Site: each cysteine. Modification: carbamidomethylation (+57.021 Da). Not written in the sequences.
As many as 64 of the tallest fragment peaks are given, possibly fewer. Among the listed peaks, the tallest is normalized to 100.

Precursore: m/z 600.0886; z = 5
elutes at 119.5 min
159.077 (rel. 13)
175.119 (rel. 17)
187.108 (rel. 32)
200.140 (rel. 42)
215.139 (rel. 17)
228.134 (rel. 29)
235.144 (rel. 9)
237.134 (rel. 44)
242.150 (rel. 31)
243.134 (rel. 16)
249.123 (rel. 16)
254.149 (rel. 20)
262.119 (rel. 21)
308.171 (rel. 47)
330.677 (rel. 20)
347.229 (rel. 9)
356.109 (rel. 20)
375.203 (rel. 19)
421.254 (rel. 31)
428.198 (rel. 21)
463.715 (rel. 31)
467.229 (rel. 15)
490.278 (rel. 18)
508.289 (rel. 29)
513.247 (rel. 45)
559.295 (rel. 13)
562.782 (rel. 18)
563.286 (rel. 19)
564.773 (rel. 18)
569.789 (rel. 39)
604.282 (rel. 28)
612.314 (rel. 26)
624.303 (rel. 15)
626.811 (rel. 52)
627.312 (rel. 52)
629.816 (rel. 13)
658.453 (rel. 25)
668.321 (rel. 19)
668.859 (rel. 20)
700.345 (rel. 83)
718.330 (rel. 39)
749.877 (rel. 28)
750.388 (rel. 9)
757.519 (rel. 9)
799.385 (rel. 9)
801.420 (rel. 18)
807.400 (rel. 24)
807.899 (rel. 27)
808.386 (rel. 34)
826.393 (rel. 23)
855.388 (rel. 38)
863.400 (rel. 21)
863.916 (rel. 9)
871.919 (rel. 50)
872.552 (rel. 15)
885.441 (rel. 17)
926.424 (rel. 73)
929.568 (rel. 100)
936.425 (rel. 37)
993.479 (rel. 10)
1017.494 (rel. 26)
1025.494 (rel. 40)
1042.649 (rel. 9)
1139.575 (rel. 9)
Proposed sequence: VHAISCTGANLEEDVFNLVAHNHYER at M+1
Confidence: fairly high, 90%
Cleavages seen: 20 of 25 | Neutral mass: 2995.407 Da (M+1 peak)
Identified fragments:
159.077 (rel. 13) [internal TG]
175.119 (rel. 17) [y1]
187.108 (rel. 32) [unknown]
200.140 (rel. 42) [internal NL-CO]
215.139 (rel. 17) [internal LE-CO]
228.134 (rel. 29) [internal NL]
235.144 (rel. 9) [unknown]
237.134 (rel. 44) [b2]
242.150 (rel. 31) [unknown]
243.134 (rel. 16) [internal LE]
249.123 (rel. 16) [unknown]
254.149 (rel. 20) [unknown]
262.119 (rel. 21) [internal FN]
308.171 (rel. 47) [b3]
330.677 (rel. 20) [unknown]
347.229 (rel. 9) [unknown]
356.109 (rel. 20) [unknown]
375.203 (rel. 19) [internal FNL]
421.254 (rel. 31) [b4]
428.198 (rel. 21) [y6++]
463.715 (rel. 31) [y7++]
467.229 (rel. 15) [y3]
490.278 (rel. 18) [b5-H2O]
508.289 (rel. 29) [b5]
513.247 (rel. 45) [y8++]
559.295 (rel. 13) [unknown]
562.782 (rel. 18) [b11++]
563.286 (rel. 19) [b11++ iso1]
564.773 (rel. 18) [unknown]
569.789 (rel. 39) [y9++]
604.282 (rel. 28) [y4]
612.314 (rel. 26) [unknown]
624.303 (rel. 15) [unknown]
626.811 (rel. 52) [y10++]
627.312 (rel. 52) [b12++]
629.816 (rel. 13) [unknown]
658.453 (rel. 25) [unknown]
668.321 (rel. 19) [b6]
668.859 (rel. 20) [unknown]
700.345 (rel. 83) [y11++]
718.330 (rel. 39) [y5]
749.877 (rel. 28) [y12++]
750.388 (rel. 9) [unknown]
757.519 (rel. 9) [unknown]
799.385 (rel. 9) [unknown]
801.420 (rel. 18) [unknown]
807.400 (rel. 24) [y13++]
807.899 (rel. 27) [y13++ iso1]
808.386 (rel. 34) [b8-H2O]
826.393 (rel. 23) [b8]
855.388 (rel. 38) [y6]
863.400 (rel. 21) [b16-H2O++]
863.916 (rel. 9) [unknown]
871.919 (rel. 50) [y14++]
872.552 (rel. 15) [unknown]
885.441 (rel. 17) [unknown]
926.424 (rel. 73) [y7]
929.568 (rel. 100) [unknown]
936.425 (rel. 37) [y15++]
993.479 (rel. 10) [unknown]
1017.494 (rel. 26) [unknown]
1025.494 (rel. 40) [y8]
1042.649 (rel. 9) [unknown]
1139.575 (rel. 9) [unknown]

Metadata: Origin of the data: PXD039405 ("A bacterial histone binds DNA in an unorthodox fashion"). The sample: organism: Bdellovibrio bacteriovorus; material: cells; extract: whole cell extract; method: Q Exactive, HCD, 120 min gradient. The enzyme used for digestion was trypsin. Fragmentation was carried out by HCD.